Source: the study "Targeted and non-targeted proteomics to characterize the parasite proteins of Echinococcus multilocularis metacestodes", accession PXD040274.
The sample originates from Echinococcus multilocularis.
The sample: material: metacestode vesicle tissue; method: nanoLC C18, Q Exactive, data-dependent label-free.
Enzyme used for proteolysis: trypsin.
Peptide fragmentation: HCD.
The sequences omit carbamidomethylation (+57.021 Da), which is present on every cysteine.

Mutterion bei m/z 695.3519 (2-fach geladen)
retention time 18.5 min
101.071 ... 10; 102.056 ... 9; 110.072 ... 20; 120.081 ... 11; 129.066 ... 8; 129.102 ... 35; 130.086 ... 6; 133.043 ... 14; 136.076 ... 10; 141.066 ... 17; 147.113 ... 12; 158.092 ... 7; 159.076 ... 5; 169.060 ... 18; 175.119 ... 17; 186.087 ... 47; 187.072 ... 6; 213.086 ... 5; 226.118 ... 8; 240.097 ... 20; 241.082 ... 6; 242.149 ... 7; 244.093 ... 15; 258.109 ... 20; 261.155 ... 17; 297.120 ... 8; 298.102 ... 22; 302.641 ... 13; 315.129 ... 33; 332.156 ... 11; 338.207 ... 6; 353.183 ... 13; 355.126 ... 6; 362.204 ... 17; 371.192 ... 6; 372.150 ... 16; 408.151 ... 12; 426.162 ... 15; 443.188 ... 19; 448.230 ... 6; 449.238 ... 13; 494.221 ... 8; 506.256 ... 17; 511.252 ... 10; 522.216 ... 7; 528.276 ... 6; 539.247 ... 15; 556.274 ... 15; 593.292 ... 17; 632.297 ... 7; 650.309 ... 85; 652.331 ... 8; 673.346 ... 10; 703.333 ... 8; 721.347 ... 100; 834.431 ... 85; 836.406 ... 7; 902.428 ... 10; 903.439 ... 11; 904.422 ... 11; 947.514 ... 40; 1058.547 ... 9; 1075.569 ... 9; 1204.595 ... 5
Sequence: ANEQLLAGSGSTNK
Estimated confidence: 0.99
Alternative assignments: nothing close
PTMs: none | Elemental formula: C56H96N18O23 | Precursor error: -0.2 ppm | Share of listed intensity explained: 76% | Source protein: Kinesin-like protein (EmuJ_001025000, A0A068YK45) | Position in protein: 693-706 | Organism: Echinococcus multilocularis | Observed mass: 1388.689 Da | Residues whose order the peaks leave open: A1-N2
Explained peaks:
| m/z | ion |
|---|---|
| 721.347 | y8 |
| 650.309 | y7 |
| 834.431 | y9 |
| 186.087 | b2 |
| 947.514 | y10 |
| 129.102 | y1-H2O |
| 315.129 | b3 |
| 298.102 | b3-NH3 |
| 240.097 | internal EQ-H2O |
| 258.109 | internal EQ |
| 443.188 | b4 |
| 169.060 | b2-NH3 |
| 506.256 | y5 |
| 362.204 | y3 |
| 261.155 | y2 |
| 593.292 | y6 |
| 372.150 | internal NEQ |
| 244.093 | internal NE |
| 539.247 | b5-NH3 |
| 556.274 | b5 |
| 426.162 | b4-NH3 |
| 353.183 | internal EQL-H2O |
| 449.238 | y4 |
| 147.113 | y1 |
| 101.071 | imm(Q) |
| 1058.547 | y11-NH3 |
| 1075.569 | y11 |
| 102.056 | imm(E) |
| 129.066 | internal AG |
| 652.331 | b6-NH3 |
| 297.120 | b3-H2O |
| 703.333 | y8-H2O |
| 158.092 | a2 |
| 632.297 | y7-H2O |
| 242.149 | internal QL |
| 130.086 | y1-NH3 |
| 371.192 | internal EQL |
| 528.276 | a5 |